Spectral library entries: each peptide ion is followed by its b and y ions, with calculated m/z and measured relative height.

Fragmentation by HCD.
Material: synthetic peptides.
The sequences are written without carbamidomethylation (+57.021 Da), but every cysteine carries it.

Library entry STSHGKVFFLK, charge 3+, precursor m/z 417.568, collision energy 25
147.113 (14) (y1)
189.087 (15) (b2)
204.136 (1) (y3++)
260.197 (6) (y2)
277.670 (3) (y4++)
299.651 (1) (b6++)
327.205 (3) (y5++)
349.185 (4) (b7++)
391.252 (1) (y6++)
407.265 (10) (y3)
413.178 (2) (b4)
419.763 (6) (y7++)
422.719 (3) (b8++)
470.199 (1) (b5)
488.292 (25) (y8++)
496.253 (4) (b9++)
531.808 (100) (y9++)
552.795 (5) (b10++)
554.334 (19) (y4)
582.332 (43) (y10++)
598.294 (7) (b6)
653.402 (8) (y5)
697.363 (2) (b7)
781.497 (1) (y6)
838.519 (13) (y7)
844.431 (1) (b8)
991.500 (2) (b9)

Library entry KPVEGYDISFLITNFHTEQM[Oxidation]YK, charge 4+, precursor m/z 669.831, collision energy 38
147.113 (33) (y1)
226.155 (6) (b2)
310.176 (24) (y2)
318.145 (3) (y7+++)
325.223 (19) (b3)
454.266 (13) (b4)
457.212 (13) (y3)
476.713 (20) (y7++)
511.287 (12) (b5)
550.247 (12) (y8++)
657.793 (24) (y10++)
674.351 (24) (b6)
714.313 (26) (y5)
714.335 (26) (y11++)
770.877 (6) (y12++)
789.378 (100) (b7)
815.360 (28) (y6)
902.462 (17) (b8)
952.419 (22) (y7)
989.494 (22) (b9)
1099.488 (10) (y8)
1136.562 (13) (b10)
1213.531 (5) (y9)
1314.578 (6) (y10)

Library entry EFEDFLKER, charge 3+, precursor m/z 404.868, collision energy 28
175.119 (15) (y1)
216.632 (4) (y3++)
273.174 (14) (y4++)
277.118 (4) (b2)
304.162 (24) (y2)
346.708 (59) (y5++)
404.222 (94) (y6++)
432.257 (64) (y3)
468.743 (100) (y7++)
542.277 (15) (y8++)
545.341 (42) (y4)
692.409 (13) (y5)
807.436 (7) (y6)
936.479 (2) (y7)

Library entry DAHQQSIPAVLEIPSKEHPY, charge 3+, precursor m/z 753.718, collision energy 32
182.081 (52) (y1)
187.071 (8) (b2)
279.134 (50) (y2)
324.130 (12) (b3)
416.193 (9) (y3)
429.211 (35) (y7++)
439.212 (11) (b8++)
452.189 (9) (b4)
485.753 (11) (y8++)
524.265 (35) (b10++)
580.807 (8) (b11++)
667.279 (17) (b6)
740.396 (13) (y13++)
760.362 (11) (y6)
780.363 (54) (b7)
857.415 (100) (y7)
948.453 (35) (b9)
970.499 (15) (y8)
991.010 (11) (b18++)
1047.522 (27) (b10)
1099.542 (19) (y9)
1212.626 (16) (y10)
1289.648 (10) (b12)

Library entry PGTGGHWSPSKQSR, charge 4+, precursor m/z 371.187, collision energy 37
155.081 (19) (b2)
175.119 (54) (y1)
254.119 (7) (b6++)
256.129 (4) (b3)
259.656 (3) (y4++)
262.151 (58) (y2)
303.172 (4) (y5++)
313.151 (4) (b4)
347.159 (7) (b7++)
351.698 (21) (y6++)
370.172 (6) (b5)
390.210 (100) (y3)
390.675 (10) (b8++)
395.214 (10) (y7++)
507.231 (31) (b6)
518.305 (44) (y4)
605.337 (56) (y5)
702.389 (50) (y6)
780.342 (3) (b8)
789.421 (35) (y7)
975.501 (20) (y8)

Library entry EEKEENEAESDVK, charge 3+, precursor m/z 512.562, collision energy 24
147.113 (12) (y1)
246.181 (29) (y2)
324.664 (11) (y6++)
444.683 (10) (b7++)
448.240 (46) (y4)
480.201 (8) (b8++)
577.283 (100) (y5)
639.296 (12) (y11++)
648.320 (75) (y6)
777.362 (13) (y7)
888.358 (5) (b7)

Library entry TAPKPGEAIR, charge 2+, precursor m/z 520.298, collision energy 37
173.092 (6) (b2)
175.119 (9) (y1)
270.145 (1) (b3)
321.682 (10) (y6++)
359.240 (3) (y3)
385.730 (6) (y7++)
434.256 (5) (y8++)
469.775 (2) (y9++)
488.283 (1) (y4)
545.304 (5) (y5)
642.357 (100) (y6)
770.452 (7) (y7)
867.505 (16) (y8)